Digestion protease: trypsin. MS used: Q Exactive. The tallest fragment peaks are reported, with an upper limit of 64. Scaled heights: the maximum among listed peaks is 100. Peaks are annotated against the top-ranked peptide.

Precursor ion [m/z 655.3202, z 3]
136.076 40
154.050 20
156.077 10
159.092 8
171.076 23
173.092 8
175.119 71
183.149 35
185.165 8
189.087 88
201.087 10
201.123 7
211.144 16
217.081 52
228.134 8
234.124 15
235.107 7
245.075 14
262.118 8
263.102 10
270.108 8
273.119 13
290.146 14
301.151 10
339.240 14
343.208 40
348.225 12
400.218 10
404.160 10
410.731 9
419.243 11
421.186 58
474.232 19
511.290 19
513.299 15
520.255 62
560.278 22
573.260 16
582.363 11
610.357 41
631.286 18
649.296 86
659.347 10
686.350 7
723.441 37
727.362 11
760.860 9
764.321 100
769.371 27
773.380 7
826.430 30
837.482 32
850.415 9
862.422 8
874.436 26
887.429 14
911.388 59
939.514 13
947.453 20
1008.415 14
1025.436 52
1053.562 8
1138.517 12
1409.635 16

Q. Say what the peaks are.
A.
y1: 175.119
y2: 290.146
y3: 421.186
y4: 520.255
y5: 649.296
y6: 764.321
y7: 911.388
y8: 1025.436
y9: 1138.517
y12: 1409.635
y13²⁺: 769.371
y15²⁺: 874.436
b2: 217.081
b7: 727.362
b8: 826.430
b9: 939.514
b10: 1053.562
y2-NH3: 273.119
y3-NH3: 404.160
y5-H2O: 631.286
y8-NH3: 1008.415
y13-NH3²⁺: 760.860
a2: 189.087
internal PI-CO: 183.149
internal PI: 211.144
internal LN: 228.134
internal NF-CO: 234.124
internal FD-CO: 235.107
internal DE: 245.075
internal NF: 262.118
internal FD: 263.102
internal KGD: 301.151
internal KGDV: 400.218
internal PIKGD: 511.290
internal PIKGDV: 610.357

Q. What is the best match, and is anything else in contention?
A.
  SEPIKGDVLNFDEVMDR: firm
Probable second peptide in the scan: KIPPEVLTSLNSIDDPAR, charge 3, m/z 655.69; its peaks: b3 339.240, y3 343.208, y5 573.260, y6 686.350, y7 773.380